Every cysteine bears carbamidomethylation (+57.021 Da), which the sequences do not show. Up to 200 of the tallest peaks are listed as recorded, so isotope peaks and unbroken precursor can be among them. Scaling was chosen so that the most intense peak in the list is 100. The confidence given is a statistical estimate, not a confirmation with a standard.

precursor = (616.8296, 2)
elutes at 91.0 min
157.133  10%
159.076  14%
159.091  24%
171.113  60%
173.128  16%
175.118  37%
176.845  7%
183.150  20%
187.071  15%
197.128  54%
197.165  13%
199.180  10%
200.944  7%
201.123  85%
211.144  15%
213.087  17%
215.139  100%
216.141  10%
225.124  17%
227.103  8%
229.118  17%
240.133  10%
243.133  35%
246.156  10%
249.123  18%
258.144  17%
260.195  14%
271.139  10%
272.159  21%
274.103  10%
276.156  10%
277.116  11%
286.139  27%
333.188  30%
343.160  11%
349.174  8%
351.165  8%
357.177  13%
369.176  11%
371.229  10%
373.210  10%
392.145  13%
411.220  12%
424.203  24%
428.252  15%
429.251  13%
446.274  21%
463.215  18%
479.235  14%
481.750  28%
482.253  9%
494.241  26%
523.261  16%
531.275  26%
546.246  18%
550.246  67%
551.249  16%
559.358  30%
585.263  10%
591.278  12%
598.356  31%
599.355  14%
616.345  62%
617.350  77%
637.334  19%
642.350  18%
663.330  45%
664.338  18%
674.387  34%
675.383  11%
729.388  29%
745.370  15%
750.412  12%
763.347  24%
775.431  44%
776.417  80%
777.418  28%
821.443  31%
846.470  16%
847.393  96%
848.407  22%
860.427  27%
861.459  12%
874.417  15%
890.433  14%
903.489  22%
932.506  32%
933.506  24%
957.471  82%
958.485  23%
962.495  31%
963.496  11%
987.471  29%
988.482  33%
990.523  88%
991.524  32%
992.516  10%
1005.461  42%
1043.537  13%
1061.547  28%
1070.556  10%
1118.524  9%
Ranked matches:
* ELSGATDLISAR 99%
PTMs: none
Explained intensity: 23%
Cleavages seen: 10 of 11
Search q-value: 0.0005
Protein match: DNA-directed RNA polymerase subunit beta (rpoB, O67762)
Residues: 217-228
Precursor neutral mass: 1231.645 Da
Specificity: one end was not made by the enzyme
Matched peaks:
y1: 175.12
y2: 246.16
y3: 333.19
y4: 446.27
y5: 559.36
y6: 674.39
y7: 775.43
y8: 846.47
y9: 903.49
y10: 990.52
b2: 243.13
b2-18: 225.12
b4-18: 369.18
a2: 215.14
internal-LSG-18: 240.13
internal-LSG: 258.14
internal-ISA: 272.16
a2 M+1: 216.14
y10 M+1: 991.52

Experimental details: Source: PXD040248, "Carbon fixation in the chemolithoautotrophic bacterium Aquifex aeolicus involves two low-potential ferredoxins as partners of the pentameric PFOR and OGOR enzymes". Sampled organism(s): Aquifex aeolicus. Conditions of this sample: strain: VF5; material: cells; medium: SME mineral medium with thiosulfate under H2/CO2; time: late exponential phase; extract: total protein extract (5% SDS), S-Trap digestion. Proteolytic enzyme: trypsin. The spectra come from Q Exactive, and fragmentation was by HCD.